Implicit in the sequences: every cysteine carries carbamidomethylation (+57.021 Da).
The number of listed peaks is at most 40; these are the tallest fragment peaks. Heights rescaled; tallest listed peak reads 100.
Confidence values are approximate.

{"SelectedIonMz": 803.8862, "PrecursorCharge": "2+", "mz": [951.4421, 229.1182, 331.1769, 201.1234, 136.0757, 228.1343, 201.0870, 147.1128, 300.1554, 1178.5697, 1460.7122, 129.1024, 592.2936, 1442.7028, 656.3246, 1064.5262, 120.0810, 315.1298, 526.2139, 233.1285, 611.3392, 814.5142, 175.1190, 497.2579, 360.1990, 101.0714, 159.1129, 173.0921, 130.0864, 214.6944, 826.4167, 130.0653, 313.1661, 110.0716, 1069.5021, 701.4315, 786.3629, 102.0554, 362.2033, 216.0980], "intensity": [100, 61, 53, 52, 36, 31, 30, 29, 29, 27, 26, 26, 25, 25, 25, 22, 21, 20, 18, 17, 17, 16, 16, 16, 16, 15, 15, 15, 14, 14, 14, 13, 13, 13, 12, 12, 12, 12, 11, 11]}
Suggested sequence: DLAENLFPDTETNK
Reliability: 0.99
Next best: nothing close
Modifications: none
Matched intensity: 62%
Bonds covered: 8 of 13
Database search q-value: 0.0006
Order not shown by the fragments: D1-L2, F7-D9, T10-E11, T12-N13
Fragment assignments: {"102.0554": "imm(E)", "120.0810": "imm(F)", "129.1024": "y1-H2O", "130.0864": "y1-NH3", "147.1128": "y1", "173.0921": "int(AE-CO)", "201.0870": "int(AE)", "201.1234": "a2", "216.0980": "int(TN)", "228.1343": "int(NL)", "229.1182": "b2", "300.1554": "b3", "315.1298": "int(AEN)", "362.2033": "y3", "526.2139": "b5-NH3", "592.2936": "y5", "656.3246": "b6", "786.3629": "b7-NH3", "951.4421": "y8", "1064.5262": "y9", "1178.5697": "y10"}

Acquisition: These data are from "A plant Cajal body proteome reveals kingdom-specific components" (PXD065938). The material is from Nicotiana benthamiana. Recorded for this sample: material: leaf; extract: streptavidin-enriched biotinylated proteins; treatment: biotin labelling; method: Q Exactive HF, top7; pooled peak list. Protein cleavage by trypsin. These are deconvoluted peaks, so an ion of higher charge, the precursor included, can appear at its 1+ m/z.